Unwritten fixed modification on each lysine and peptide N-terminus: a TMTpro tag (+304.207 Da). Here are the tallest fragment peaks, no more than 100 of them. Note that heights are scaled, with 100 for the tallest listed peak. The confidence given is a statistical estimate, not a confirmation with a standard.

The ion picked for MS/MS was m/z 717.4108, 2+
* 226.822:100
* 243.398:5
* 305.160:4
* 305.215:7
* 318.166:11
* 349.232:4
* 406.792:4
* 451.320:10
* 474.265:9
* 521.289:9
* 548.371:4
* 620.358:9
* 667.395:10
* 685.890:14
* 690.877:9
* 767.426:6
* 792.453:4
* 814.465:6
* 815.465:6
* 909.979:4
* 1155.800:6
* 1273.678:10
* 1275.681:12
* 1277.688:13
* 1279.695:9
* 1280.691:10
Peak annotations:
mz,ion
305.215,whole tag
451.320,y1+
521.289,b2+
620.358,b3+
667.395,y3+
767.426,b4+
814.465,y4+
Candidates:
  SEVFSEK: 0.95
Calculated monoisotopic mass: 1432.8059 Da; Bond coverage: 4 of 6; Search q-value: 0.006; Protein match: Putative methylated-DNA methyltransferase (ybaZ, Q6MHA7); Location: 2-8; Species: Bdellovibrio bacteriovorus; Measured neutral mass: 1432.807 Da; Stretches of unproven order: S1-E2, S5-E6

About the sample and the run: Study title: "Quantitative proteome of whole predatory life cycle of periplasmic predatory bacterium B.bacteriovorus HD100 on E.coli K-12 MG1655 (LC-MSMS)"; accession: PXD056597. The material is from Bdellovibrio bacteriovorus HD100. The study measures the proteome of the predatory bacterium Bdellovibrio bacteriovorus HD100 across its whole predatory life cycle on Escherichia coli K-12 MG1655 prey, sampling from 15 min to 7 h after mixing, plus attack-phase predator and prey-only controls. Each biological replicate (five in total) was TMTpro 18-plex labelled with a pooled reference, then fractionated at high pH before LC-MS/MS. Digestion of the proteins employed trypsin. Tandem mass spectra were obtained on Orbitrap Fusion Lumos.